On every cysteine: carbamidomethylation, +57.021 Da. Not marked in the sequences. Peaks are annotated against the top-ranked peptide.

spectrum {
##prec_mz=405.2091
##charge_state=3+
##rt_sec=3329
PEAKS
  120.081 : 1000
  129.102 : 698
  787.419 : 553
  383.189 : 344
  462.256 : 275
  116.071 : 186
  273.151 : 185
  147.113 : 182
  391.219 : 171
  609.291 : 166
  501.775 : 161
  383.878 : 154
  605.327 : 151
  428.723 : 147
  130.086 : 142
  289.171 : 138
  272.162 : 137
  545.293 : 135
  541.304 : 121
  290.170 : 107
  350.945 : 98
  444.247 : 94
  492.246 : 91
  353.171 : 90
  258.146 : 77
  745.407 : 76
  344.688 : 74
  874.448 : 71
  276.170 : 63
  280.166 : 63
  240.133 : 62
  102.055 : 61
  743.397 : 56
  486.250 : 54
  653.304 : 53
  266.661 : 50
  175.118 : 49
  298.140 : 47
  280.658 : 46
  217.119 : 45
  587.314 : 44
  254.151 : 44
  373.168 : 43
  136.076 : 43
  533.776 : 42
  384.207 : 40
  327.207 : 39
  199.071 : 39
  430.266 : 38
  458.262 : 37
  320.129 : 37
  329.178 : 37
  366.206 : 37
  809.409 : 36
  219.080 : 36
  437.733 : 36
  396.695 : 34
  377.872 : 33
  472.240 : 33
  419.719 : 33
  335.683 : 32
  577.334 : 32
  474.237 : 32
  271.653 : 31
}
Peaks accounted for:
  102.06 immonium E
  120.08 immonium F
  129.10 y1-H2O
  130.09 y1-NH3
  147.11 y1
  272.16 y2-H2O
  276.17 b2
  290.17 y2
  320.13 internal M[Oxidation]AT
  383.88 p-CH4SO³⁺
  391.22 y3
  396.70 y7-NH3²⁺
  444.25 y4-H2O
  458.26 internal KESL
  462.26 y4
  474.24 b4-H2O
  492.25 b4
  501.78 y9-CH4SO²⁺
  533.78 y9²⁺
  545.29 y5-CH4SO
  577.33 a5
  587.31 b5-H2O
  605.33 b5
  609.29 y5
  745.41 y7-CH4SO
  809.41 y7
  874.45 y8-CH4SO
Match: FKESLM[Oxidation]ATE[Methyl]K, strong
Modified residues: oxidation on M6 and methylation on E9
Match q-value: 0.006
Taxon: Saccharomyces cerevisiae
Neutral mass: 1212.605 Da

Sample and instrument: The origin of the sample is Saccharomyces cerevisiae. Experimental condition: material: mitochondria. Proteolytic enzyme: trypsin. Instrument | Orbitrap Exploris 480.